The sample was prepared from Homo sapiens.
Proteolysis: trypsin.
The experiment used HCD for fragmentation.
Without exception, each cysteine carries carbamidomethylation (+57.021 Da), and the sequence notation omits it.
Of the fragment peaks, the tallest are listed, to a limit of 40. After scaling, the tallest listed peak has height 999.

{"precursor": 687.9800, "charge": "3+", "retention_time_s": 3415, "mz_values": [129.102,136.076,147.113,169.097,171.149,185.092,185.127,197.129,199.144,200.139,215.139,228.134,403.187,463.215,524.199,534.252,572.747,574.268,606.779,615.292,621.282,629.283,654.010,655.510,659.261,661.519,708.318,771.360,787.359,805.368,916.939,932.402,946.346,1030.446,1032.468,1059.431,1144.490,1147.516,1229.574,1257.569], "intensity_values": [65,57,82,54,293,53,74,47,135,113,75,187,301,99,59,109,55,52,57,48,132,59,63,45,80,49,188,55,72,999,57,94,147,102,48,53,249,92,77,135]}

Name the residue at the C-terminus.
Lysine, symbol K.

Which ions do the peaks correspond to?
y1-H2O 129.102
y1 147.113
a2 171.149
int. PS 185.092
b2 199.144
int. NL-CO 200.139
int. NL 228.134
y9++ 403.187
y5 463.215
y6 534.252
b11++ 572.747
y12++ 574.268
y7 621.282
b12++ 629.283
y8 708.318
b7 771.360
y9-H2O 787.359
y9 805.368
y19++ 932.402
b10 1030.446
b11 1144.490
y12 1147.516
a12 1229.574
b12 1257.569

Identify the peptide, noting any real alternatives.
VVGDREN[Deamidated]GSDNLPSSAGSGDK
Confidence in the match: 0.90
Alternative assignments: none close

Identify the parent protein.
Tumor protein D54 (TPD52L2, O43399), residues 178 to 198.